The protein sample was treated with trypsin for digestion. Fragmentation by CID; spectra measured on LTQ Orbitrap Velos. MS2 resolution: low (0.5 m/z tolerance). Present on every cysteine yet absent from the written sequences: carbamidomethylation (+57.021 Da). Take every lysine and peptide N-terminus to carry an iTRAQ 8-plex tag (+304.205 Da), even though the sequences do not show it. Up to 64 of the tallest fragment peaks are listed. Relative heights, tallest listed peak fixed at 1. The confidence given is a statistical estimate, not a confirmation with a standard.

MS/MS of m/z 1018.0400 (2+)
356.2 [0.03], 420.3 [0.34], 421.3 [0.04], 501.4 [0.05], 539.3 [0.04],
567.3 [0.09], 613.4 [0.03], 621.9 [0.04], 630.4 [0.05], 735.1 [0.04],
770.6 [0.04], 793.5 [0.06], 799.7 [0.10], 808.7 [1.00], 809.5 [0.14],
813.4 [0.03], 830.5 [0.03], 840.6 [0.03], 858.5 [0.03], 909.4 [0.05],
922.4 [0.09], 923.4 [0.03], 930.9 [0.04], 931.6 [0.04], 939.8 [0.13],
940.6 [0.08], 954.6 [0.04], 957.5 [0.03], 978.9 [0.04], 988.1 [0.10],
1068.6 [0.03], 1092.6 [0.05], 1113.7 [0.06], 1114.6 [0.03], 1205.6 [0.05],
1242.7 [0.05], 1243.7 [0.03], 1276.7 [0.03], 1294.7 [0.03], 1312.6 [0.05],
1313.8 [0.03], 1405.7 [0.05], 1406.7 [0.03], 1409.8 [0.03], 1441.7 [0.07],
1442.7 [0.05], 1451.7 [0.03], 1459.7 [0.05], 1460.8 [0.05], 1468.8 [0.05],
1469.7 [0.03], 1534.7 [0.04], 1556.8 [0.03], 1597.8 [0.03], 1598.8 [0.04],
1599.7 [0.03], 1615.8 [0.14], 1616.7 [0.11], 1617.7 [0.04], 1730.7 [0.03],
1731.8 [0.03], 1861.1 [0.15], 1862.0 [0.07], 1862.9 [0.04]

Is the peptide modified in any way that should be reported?
Negative.

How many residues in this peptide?
15 amino acid residues.

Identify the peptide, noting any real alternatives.
DFPEEVAIAEELGRR
Chance of being right: 0.99
Other candidates: n/a

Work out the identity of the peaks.
b1 420.3 | b1+i 421.3 | y4 501.4 | a2 539.3 | b2 567.3 | y5-17 613.4 | y11(2+) 621.9 | y5 630.4 | y13(2+) 735.1 | b4 793.5 | y14-18(2+) 799.7 | y14(2+) 808.7 | y7-17 813.4 | y7 830.5 | b5 922.4 | b5+i 923.4 | b7 1092.6 | y10 1113.7 | y10+i 1114.6 | b8 1205.6 | y11 1242.7 | y11+i 1243.7 | b9 1276.7 | b10 1405.7 | b10+i 1406.7 | y13-17 1451.7 | y13 1468.8 | y13+i 1469.7 | b11 1534.7 | y14-18 1597.8 | y14-17 1598.8 | y14-17+i 1599.7 | y14 1615.8 | y14+i 1616.7 | b14 1861.1 | b14+i 1862.0